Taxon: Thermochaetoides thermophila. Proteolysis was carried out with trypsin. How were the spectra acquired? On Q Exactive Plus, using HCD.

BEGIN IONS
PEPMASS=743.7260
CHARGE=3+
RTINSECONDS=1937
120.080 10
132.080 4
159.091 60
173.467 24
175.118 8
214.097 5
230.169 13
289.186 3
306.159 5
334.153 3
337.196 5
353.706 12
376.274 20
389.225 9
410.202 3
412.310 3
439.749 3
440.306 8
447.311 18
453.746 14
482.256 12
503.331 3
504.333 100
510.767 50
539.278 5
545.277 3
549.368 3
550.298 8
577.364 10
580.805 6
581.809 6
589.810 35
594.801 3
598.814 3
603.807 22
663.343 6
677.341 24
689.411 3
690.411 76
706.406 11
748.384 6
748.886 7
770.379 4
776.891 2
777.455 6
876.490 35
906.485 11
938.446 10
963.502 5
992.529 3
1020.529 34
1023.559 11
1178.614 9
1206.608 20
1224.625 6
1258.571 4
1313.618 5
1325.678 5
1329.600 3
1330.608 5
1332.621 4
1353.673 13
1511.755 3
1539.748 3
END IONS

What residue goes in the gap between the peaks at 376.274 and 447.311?
The step is 71.037; alanine (A) has residue mass 71.037 and matches it.

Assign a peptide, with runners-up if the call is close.
(tmt)-PLHEAEGGWFWWGAK(tmt) [near certain, 99%]

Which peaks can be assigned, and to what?
F immonium	120.08
W immonium	159.09
cleaved tag	230.17
b3 2+	289.19
internal WF-CO	306.16
internal WF	334.15
y4-NH3 2+	337.20
b4 2+	353.71
y1	376.27
b5 2+	389.23
a2	412.31
b2	440.31
y2	447.31
b6 2+	453.75
b7 2+	482.26
y3	504.33
b8 2+	510.77
a3	549.37
b3	577.36
b9-H2O 2+	594.80
b9 2+	603.81
b10 2+	677.34
y4	690.41
b4	706.41
b11 2+	770.38
y5	876.49
b6	906.49
b7	963.50
a8	992.53
b8	1020.53
y6	1023.56
a9	1178.61
b9	1206.61
a10	1325.68
b10	1353.67
a11	1511.76
b11	1539.75

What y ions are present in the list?
y1, y2, y3, y4, y5 and y6.

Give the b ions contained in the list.
b2, b3, b4, b5, b6, b7, b8, b9, b10 and b11.

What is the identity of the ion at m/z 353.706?
mz=353.706; ion=b4 2+; description=the first 4 residues (PLHE), charge 2+

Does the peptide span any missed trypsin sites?
Count: 0.